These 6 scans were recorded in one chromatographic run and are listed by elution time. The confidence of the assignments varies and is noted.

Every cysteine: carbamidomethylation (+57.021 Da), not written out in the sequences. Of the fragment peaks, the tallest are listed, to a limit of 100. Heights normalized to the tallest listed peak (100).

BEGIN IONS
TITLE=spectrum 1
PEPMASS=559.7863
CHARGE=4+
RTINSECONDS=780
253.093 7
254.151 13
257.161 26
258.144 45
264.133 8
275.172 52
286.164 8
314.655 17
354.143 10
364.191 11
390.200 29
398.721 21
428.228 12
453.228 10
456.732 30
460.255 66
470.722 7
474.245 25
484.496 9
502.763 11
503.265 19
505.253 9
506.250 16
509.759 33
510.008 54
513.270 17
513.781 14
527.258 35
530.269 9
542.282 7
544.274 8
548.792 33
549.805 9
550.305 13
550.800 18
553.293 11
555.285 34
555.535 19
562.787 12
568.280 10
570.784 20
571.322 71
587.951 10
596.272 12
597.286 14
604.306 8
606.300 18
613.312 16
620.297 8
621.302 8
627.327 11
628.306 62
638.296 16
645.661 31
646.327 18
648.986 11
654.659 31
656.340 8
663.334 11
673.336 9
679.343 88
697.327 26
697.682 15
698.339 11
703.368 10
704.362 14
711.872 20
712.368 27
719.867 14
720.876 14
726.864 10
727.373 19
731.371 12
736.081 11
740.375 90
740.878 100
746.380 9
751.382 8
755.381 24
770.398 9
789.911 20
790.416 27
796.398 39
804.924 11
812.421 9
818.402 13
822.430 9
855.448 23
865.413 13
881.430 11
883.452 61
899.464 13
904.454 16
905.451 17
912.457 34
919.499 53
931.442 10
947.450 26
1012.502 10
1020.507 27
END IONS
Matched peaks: 275.172 = y2+ | 390.200 = y3+ | 527.258 = y4+ | 264.133 = y4++ | 628.306 = y5+ | 314.655 = y5++ | 727.373 = y6+ | 364.191 = y6++ | 855.448 = y8+ | 428.228 = y8++ | 912.457 = y9+ | 456.732 = y9++ | 513.270 = y10++ | 548.792 = y11++ | 613.312 = y12++ | 720.876 = y14++ | 770.398 = y15++ | 899.464 = y17++ | 645.661 = y18+++ | 484.496 = y18++++ | 679.343 = y19+++ | 509.759 = y19++++ | 712.368 = y20+++ | 568.280 = b5+ | 697.327 = b6+ | 796.398 = b7+ | 506.250 = b9++ | 570.784 = b10++ | 606.300 = b11++ | 719.867 = b14++ | 755.381 = b15++ | 804.924 = b16++ | 654.659 = b19+++ | 257.161 = y2-H2O+ | 258.144 = y2-NH3+ | 604.306 = y12-H2O++ | 711.872 = y14-H2O++ | 865.413 = b8-H2O+ | 597.286 = b11-H2O++ | 746.380 = b15-H2O++ | 555.285 = precursor-H2O++++ | 555.535 = precursor-NH3++++ | 253.093 = int. HN(+0.98) | 354.143 = int. THN(+0.98) | 510.008 = y19++++ isotope
Leading candidate: TVTHEEVSKEALGGAVTHN(+0.98)QK - secure

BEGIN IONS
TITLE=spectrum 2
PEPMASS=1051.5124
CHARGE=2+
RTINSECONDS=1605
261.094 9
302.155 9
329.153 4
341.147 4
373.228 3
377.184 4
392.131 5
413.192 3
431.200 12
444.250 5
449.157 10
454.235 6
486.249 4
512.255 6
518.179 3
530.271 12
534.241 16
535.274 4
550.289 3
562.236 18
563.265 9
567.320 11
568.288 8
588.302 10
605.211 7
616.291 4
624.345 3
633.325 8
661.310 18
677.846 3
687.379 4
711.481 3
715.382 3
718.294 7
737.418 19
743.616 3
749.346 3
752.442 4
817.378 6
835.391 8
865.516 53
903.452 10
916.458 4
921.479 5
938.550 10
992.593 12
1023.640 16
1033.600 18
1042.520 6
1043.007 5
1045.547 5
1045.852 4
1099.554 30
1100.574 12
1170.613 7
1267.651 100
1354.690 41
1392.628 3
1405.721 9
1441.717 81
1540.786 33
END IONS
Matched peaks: 444.250 = y4+ | 588.302 = y6+ | 687.379 = y7+ | 903.452 = y9+ | 1099.554 = y11+ | 550.289 = y11++ | 1170.613 = y12+ | 1267.651 = y13+ | 1354.690 = y14+ | 677.846 = y14++ | 1441.717 = y15+ | 1540.786 = y16+ | 921.479 = y19++ | 261.094 = b2+ | 392.131 = b3+ | 449.157 = b4+ | 562.236 = b5+ | 661.310 = b6+ | 817.378 = b8-H2O+ | 534.241 = a5+ | 1042.520 = precursor-H2O++ | 1043.007 = precursor-NH3++ | 302.155 = int. MGL | 431.200 = int. EMGL
Leading candidate: MEMGLVSSPAPVSEVGSGPE(+14.02)K - favoured; else MEMGLVSSPAPVSEVGSGPEK(+14.02) - outside chance
Localization is not certain.

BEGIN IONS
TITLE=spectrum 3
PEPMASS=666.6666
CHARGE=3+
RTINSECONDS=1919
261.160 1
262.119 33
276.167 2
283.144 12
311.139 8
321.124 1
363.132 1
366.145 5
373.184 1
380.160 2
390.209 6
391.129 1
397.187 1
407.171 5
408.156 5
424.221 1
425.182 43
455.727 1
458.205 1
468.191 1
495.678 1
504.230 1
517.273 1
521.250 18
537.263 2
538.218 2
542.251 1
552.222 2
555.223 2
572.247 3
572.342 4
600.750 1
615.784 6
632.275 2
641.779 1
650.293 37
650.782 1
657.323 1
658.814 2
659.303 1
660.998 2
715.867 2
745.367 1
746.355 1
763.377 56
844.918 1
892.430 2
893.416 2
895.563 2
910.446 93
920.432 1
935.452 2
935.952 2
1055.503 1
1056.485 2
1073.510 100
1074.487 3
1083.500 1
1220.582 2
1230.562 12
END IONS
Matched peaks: 572.342 = y6+ | 895.563 = y9+ | 715.867 = y14++ | 935.452 = y17++ | 495.678 = b8++ | 552.222 = b9++ | 600.750 = b10++ | 844.918 = y16-H2O++ | 660.998 = precursor-NH3+++ | 935.952 = y17++ isotope
Leading candidate: KYEFPGDDIPIIPGSALK plus a calcium ion in place of two protons (+37.947 Da), site not determined - outside chance

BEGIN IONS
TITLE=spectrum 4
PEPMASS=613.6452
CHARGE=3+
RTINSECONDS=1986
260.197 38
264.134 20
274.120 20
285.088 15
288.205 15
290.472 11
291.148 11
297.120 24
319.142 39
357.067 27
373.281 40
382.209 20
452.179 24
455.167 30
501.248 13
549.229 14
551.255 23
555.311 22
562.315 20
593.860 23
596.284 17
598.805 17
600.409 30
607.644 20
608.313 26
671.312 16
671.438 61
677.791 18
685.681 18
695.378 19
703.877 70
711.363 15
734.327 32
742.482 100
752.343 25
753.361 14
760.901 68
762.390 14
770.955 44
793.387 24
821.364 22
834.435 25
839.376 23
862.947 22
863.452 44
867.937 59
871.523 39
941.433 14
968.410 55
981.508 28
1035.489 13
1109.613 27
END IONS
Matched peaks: none made
Leading candidate: not identified

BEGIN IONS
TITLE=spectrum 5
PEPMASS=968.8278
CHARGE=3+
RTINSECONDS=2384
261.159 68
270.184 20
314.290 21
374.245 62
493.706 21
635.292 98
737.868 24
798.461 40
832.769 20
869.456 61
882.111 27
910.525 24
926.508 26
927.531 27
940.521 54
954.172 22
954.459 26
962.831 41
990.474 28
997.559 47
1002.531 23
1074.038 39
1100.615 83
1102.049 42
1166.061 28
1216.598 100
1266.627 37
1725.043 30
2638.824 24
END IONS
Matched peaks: 798.461 = y7+ | 926.508 = y9+ | 997.559 = y10+ | 1102.049 = y24++ | 1166.061 = y25++ | 1216.598 = y26++ | 882.111 = y28+++ | 261.159 = b2+ | 374.245 = b3+ | 962.831 = precursor-H2O+++
Leading candidate: LFLVTQGSQAADGAAGPTAIAGAPLWGLGR and a calcium ion in place of two protons (+37.947 Da), position not fixed by the fragments - uncertain

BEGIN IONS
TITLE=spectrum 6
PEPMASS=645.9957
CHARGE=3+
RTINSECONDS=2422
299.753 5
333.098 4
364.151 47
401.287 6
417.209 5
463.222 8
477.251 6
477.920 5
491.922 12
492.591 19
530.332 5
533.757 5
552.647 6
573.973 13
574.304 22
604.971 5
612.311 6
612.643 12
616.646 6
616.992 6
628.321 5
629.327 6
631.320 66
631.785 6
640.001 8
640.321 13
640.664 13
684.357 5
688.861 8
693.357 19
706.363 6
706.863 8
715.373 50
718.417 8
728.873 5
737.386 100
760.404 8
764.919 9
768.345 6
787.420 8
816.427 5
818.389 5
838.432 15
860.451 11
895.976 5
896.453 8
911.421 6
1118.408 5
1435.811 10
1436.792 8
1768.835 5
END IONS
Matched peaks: 401.287 = y3+ | 530.332 = y4+ | 688.861 = y12++ | 737.386 = y13++ | 860.451 = y15++ | 573.973 = y15+++ | 612.311 = y16+++ | 364.151 = b3+ | 463.222 = b4+ | 631.320 = y11-H2O++ | 728.873 = y13-NH3++ | 640.001 = precursor-H2O+++ | 574.304 = y15+++ isotope | 612.643 = y16+++ isotope
Leading candidate: TDFVPPPTLAVTEELLR and a calcium ion in place of two protons (+37.947 Da), position not fixed by the fragments - uncertain

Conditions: The biological source of the sample is Myxococcus xanthus DK 1622. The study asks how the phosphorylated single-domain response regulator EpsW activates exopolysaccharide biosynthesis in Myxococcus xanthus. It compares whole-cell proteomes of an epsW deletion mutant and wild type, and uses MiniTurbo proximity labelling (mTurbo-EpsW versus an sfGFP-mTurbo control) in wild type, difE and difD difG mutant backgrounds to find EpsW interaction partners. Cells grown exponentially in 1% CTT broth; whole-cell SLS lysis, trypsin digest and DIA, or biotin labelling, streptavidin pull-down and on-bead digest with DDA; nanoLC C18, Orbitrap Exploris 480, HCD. Experimental condition: strain: DK1622 background; material: cells. For digestion, trypsin was used. MS2 spectra: HCD, acquired on Orbitrap Exploris 480.